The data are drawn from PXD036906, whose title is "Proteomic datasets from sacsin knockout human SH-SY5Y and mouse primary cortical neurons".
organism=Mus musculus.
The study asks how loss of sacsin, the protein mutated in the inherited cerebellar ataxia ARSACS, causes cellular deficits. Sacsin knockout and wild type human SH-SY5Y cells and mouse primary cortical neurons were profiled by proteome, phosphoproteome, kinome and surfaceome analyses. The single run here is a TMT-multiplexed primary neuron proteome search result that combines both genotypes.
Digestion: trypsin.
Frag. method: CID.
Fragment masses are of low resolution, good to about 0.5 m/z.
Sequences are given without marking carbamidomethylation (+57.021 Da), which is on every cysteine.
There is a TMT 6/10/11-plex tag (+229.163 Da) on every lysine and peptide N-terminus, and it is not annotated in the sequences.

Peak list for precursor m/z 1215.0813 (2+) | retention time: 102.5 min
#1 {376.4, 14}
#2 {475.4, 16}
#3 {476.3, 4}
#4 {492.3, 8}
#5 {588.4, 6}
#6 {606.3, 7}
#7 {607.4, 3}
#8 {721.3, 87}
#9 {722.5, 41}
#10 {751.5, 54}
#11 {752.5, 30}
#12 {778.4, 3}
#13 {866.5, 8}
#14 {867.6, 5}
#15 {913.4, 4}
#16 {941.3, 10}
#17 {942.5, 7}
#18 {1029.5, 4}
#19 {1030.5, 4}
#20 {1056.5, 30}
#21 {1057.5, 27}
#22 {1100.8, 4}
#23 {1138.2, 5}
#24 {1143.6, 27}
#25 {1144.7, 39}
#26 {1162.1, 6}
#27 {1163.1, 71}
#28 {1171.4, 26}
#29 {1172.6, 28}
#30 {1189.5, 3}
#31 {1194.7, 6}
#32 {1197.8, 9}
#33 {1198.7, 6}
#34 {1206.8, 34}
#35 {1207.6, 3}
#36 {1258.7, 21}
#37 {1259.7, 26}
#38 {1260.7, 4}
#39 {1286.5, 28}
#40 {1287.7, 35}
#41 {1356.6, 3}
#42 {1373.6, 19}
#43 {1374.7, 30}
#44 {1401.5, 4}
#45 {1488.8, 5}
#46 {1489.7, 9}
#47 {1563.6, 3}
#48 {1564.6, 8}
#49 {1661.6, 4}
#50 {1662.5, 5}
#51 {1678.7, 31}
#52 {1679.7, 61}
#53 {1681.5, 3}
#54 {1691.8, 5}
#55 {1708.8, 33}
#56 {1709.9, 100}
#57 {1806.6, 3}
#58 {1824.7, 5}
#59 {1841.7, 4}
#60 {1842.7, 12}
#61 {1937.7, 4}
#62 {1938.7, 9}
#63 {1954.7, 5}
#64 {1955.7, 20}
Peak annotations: 721.3: b_4; 751.5: y_4; 722.5: b_4 M+1; 1708.8: y_12; 1678.7: b_12; 752.5: y_4 M+1; 1056.5: b_7; 1286.5: b_9; 1143.6: y_7; 1171.4: b_8; 1258.7: y_8; 1373.6: y_9; 475.4: y_2; 376.4: y_1; 941.3: b_6; 866.5: y_5; 492.3: b_2; 606.3: b_3; 942.5: b_6 M+1; 1824.7: b_13-NH3; 1488.8: y_10; 1691.8: y_12-NH3; 867.6: y_5 M+1; 1662.5: b_12-NH3 M+1; 1954.7: b_14; 1661.6: b_12-NH3; 913.4: a_6; 1029.5: y_6; 476.3: y_2 M+1; 1841.7: b_13; 1563.6: b_11; 607.4: b_3 M+1; 1356.6: y_9-NH3; 778.4: b_5
Possible peptides:
* VYNDGYDDDNYDYIVK: 99%
Mods: only the fixed ones; Calculated mass: 2428.1476 Da; Matched intensity: 49%; Residues the ladder does not order: V1-Y2